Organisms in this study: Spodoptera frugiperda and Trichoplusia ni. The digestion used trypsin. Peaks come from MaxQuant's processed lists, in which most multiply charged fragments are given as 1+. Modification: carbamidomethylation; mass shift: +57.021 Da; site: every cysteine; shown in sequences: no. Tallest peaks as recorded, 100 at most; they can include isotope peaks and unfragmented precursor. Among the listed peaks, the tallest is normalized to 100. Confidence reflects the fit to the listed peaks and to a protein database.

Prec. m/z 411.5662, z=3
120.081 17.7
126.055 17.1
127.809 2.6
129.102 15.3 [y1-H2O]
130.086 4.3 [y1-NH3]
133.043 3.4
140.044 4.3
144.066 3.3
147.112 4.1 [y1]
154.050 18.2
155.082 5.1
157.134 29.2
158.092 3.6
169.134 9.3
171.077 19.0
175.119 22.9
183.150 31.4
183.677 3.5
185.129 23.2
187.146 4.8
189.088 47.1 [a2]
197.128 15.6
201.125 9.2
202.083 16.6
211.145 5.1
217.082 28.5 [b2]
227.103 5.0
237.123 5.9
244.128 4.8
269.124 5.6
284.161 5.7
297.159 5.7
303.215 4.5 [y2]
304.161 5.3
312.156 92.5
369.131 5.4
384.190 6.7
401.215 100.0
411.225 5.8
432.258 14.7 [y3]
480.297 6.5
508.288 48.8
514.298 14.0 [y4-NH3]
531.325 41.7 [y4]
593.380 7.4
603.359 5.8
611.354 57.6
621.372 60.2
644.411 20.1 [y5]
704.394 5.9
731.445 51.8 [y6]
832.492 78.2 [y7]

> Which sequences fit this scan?
SEALTSLVERK
Assignment confidence: 99%
Also possible: none in contention

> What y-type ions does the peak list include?
y1, y2, y3, y4, y5, y6 and y7.

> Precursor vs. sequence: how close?
By calculation the m/z is 411.5663, which means an error of -0.4 ppm.

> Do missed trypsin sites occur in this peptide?
Missed cleavage count: 1; located after R10.